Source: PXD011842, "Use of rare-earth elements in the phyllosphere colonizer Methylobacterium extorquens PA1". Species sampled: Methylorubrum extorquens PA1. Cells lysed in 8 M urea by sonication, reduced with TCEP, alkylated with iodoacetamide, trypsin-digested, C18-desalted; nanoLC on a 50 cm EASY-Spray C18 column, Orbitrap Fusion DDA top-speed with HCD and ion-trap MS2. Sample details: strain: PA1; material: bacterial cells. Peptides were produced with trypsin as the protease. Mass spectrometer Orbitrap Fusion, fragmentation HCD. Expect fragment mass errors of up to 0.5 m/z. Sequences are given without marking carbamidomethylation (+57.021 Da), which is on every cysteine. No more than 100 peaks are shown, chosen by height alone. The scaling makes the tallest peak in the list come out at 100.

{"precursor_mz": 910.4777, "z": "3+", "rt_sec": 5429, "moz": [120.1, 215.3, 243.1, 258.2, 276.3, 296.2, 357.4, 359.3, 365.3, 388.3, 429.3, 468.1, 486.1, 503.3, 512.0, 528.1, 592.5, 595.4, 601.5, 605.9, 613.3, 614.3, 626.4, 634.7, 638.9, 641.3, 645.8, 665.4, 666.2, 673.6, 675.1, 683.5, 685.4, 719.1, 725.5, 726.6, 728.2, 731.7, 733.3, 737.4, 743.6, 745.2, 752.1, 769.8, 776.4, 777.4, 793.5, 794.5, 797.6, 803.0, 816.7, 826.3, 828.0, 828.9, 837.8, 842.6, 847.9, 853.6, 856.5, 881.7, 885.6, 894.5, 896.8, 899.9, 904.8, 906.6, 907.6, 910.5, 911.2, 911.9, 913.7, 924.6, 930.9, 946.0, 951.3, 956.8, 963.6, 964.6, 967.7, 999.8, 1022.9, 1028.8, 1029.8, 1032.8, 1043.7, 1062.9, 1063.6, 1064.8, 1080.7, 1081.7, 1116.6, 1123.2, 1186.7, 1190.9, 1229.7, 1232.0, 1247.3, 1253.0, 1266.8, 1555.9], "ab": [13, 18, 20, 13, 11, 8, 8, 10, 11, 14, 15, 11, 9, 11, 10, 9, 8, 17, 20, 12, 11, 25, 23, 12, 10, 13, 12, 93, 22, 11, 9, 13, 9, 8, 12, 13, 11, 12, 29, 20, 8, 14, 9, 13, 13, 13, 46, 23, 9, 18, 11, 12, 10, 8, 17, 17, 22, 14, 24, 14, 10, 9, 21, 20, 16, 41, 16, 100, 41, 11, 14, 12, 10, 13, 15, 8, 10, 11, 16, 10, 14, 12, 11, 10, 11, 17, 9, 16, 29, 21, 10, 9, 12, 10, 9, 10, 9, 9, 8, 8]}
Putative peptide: ELAGDPRLEVPSPTFTLIQPYETR (high)
Mods: none | Theoretical neutral mass: 2728.4072 Da | Explained intensity: 24% | Backbone bonds with an ion: 7 of 23 | Residues whose order the peaks leave open: E1-L2, A3-V10, P11-S12, P13-L17, P20-E22, T23-R24
Peak annotations:
276.3  y2
665.4  y5
793.5  y6
906.6  y7
733.3  y12++
243.1  b2
1080.7  b10
388.3  y3-NH3
1063.6  b10-NH3
215.3  a2
904.8  prec-H2O+++
120.1  Imm-F
794.5  y6 iso1
907.6  y7 iso1